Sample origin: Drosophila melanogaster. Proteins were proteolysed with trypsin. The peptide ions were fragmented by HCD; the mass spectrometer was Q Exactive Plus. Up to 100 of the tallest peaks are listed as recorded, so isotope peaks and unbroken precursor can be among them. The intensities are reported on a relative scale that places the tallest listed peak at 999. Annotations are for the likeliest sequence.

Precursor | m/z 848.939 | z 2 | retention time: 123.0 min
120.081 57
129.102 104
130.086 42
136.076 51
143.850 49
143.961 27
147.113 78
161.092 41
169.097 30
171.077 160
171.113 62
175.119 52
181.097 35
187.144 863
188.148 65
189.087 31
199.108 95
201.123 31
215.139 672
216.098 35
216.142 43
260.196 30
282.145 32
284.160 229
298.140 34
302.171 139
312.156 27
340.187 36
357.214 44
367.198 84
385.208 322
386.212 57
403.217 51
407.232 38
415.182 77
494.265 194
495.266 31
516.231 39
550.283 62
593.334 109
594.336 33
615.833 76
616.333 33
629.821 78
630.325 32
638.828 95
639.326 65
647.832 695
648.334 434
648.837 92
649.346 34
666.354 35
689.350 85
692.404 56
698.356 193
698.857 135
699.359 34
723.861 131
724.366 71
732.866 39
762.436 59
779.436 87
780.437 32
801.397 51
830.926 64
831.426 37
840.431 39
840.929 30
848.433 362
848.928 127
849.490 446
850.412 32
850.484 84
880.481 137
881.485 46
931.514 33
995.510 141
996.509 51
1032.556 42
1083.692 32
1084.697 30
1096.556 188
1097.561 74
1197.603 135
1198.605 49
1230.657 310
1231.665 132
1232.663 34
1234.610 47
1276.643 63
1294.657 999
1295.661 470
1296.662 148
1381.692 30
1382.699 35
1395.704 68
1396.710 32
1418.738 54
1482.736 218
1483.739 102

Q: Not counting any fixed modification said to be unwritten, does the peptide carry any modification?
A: Yes, the peptide is modified: oxidation on M14.

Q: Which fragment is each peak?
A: 129.102 y1-H2O+, 130.086 y1-NH3+, 147.113 y1+, 161.092 int ST-CO, 171.077 int ST-H2O, 171.113 int TP-CO, 181.097 int TP-H2O, 187.144 a2+, 188.148 a2+ isotope, 189.087 int ST, 199.108 int TP, 201.123 int LS, 215.139 b2+, 216.142 b2+ isotope, 260.196 y2+, 284.160 b3-H2O+, 302.171 b3+, 385.208 b4-H2O+, 386.212 b4-H2O+ isotope, 403.217 b4+, 407.232 y3+, 415.182 int PTTD, 494.265 y4+, 495.266 y4+ isotope, 516.231 int PTTDT, 593.334 y5+, 594.336 y5+ isotope, 615.833 y12-CH4SO++, 616.333 y12-CH4SO++ isotope, 638.828 y12-H2O++, 639.326 y12-H2O++ isotope, 647.832 y12++, 648.334 y12++ isotope, 648.837 y12++ 2nd isotope, 666.354 y13-CH4SO++, 689.350 y13-H2O++, 692.404 y6+, 698.356 y13++, 698.857 y13++ isotope, 699.359 y13++ 2nd isotope, 732.866 y14-H2O++, 779.436 y7+, 780.437 y7+ isotope, 840.431 precursor-NH3++, 840.929 precursor-NH3++ isotope, 880.481 y8+, 881.485 y8+ isotope, 931.514 y9-CH4SO+, 995.510 y9+, 996.509 y9+ isotope, 1032.556 y10-CH4SO+, 1096.556 y10+, 1097.561 y10+ isotope, 1197.603 y11+, 1198.605 y11+ isotope, 1230.657 y12-CH4SO+, 1231.665 y12-CH4SO+ isotope, 1232.663 y12-CH4SO+ 2nd isotope, 1276.643 y12-H2O+, 1294.657 y12+, 1295.661 y12+ isotope, 1296.662 y12+ 2nd isotope, 1395.704 y13+, 1396.710 y13+ isotope, 1418.738 y14-CH4SO+, 1482.736 y14+, 1483.739 y14+ isotope

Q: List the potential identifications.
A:
#1 TLSTPTTDTSVVSM(+15.99)LK - 0.99

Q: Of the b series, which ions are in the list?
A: b2, b3 and b4.

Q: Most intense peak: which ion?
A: The peak at m/z 1294.657 is y12+: the last 12 residues (PTTDTSVVSMLK), charge 1+.

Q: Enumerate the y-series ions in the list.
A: y1, y2, y3, y4, y5, y6, y7, y8, y9, y10, y11, y12, y13 and y14.

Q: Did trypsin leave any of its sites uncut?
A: None present.